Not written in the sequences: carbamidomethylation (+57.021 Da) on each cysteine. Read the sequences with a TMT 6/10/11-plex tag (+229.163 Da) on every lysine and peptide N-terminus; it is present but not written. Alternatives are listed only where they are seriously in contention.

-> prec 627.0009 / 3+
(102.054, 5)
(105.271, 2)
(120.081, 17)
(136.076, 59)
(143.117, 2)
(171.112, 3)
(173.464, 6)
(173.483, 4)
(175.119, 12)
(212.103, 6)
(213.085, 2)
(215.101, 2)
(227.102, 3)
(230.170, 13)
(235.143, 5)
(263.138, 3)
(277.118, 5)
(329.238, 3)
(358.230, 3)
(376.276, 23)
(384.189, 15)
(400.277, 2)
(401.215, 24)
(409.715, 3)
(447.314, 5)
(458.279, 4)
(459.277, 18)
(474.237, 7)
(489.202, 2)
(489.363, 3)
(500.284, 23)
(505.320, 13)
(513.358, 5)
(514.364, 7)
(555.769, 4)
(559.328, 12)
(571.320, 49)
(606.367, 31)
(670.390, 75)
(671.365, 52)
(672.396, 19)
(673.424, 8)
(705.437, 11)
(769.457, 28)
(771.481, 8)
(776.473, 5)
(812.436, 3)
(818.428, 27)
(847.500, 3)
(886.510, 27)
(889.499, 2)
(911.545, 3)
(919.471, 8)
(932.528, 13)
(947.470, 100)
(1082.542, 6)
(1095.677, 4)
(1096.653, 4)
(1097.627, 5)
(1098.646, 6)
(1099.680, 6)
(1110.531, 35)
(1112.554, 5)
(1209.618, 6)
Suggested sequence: QTPDFEYVVAVPER
Probability correct: 0.99
Not ruled out: none found
Mods: only the fixed ones | Calculated mass: 1877.9726 Da | Backbone bonds with an ion: 10 of 13 | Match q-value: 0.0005 | Precursor neutral mass: 1877.981 Da | Stretches of unproven order: P3-F5, P12-E13
Assignments:
175.119 → y1
401.215 → y3
500.284 → y4
571.320 → y5
670.390 → y6
769.457 → y7
932.528 → y8
358.230 → b1
459.277 → b2
818.428 → b5
947.470 → b6
1110.531 → b7
384.189 → y3-NH3
919.471 → a6
1082.542 → a7
143.117 → int. VA-CO
171.112 → int. VA
213.085 → int. PD
227.102 → int. PE
235.143 → int. YV-CO
263.138 → int. YV
277.118 → int. FE
489.202 → int. PDFE
102.054 → immonium E
120.081 → immonium F
136.076 → immonium Y
230.170 → whole tag

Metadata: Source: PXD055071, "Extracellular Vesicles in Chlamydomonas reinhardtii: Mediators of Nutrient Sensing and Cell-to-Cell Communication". Material from Chlamydomonas reinhardtii was analysed. Recorded for this sample: material: extracellular vesicles from culture medium. The protease used was trypsin. Peptides were fragmented with HCD and the spectra were recorded on Orbitrap Fusion.